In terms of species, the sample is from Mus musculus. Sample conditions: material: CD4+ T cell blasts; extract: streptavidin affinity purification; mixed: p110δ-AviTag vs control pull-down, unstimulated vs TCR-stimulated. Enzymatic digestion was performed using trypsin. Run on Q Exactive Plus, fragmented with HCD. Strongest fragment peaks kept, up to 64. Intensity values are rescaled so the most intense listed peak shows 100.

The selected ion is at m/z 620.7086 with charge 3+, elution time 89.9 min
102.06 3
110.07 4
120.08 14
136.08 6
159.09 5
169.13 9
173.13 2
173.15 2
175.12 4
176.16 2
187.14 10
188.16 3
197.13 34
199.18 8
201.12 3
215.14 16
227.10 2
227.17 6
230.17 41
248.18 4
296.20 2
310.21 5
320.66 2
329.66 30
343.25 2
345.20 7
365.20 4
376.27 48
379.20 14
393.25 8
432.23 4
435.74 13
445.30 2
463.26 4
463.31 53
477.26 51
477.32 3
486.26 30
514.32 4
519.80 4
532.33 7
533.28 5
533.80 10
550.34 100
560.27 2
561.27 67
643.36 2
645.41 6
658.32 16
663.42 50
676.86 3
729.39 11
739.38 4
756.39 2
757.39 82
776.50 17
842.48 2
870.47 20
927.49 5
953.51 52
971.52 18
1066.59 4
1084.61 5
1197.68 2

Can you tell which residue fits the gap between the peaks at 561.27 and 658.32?
Subtraction gives 97.05, which matches the residue mass of proline (P) (97.05).

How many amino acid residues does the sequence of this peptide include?
A total of 13 residues.

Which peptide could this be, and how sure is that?
[TMT6plex]-DSEPVLTLLLSSK[TMT6plex] 99%

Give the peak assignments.
Imm-E 102.06
int PV-CO 169.13
int LS-CO 173.13
int LT-CO 187.14
int PV 197.13
int LL-CO 199.18
int LS 201.12
int LT 215.14
int EP 227.10
int LL 227.17
whole tag 230.17
int PVL 310.21
b1 345.20
y1 376.27
b2 432.23
y6²⁺ 445.30
y2 463.31
y3-H2O 532.33
a3 533.28
y3 550.34
b3 561.27
y4-H2O 645.41
b4 658.32
y4 663.42
a5 729.39
b5-H2O 739.38
b5 757.39
y5 776.50
a6 842.48
b6 870.47
b7-H2O 953.51
b7 971.52
b8-H2O 1066.59
b8 1084.61
b9 1197.68

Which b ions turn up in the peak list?
b1, b2, b3, b4, b5, b6, b7, b8 and b9.

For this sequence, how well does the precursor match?
Against the calculated m/z of 620.7080, the error is +1.0 ppm.

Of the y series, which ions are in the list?
y1, y2, y3, y4, y5 and y6.

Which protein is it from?
Semaphorin-4D (Sema4d, O09126), residues 469 to 481.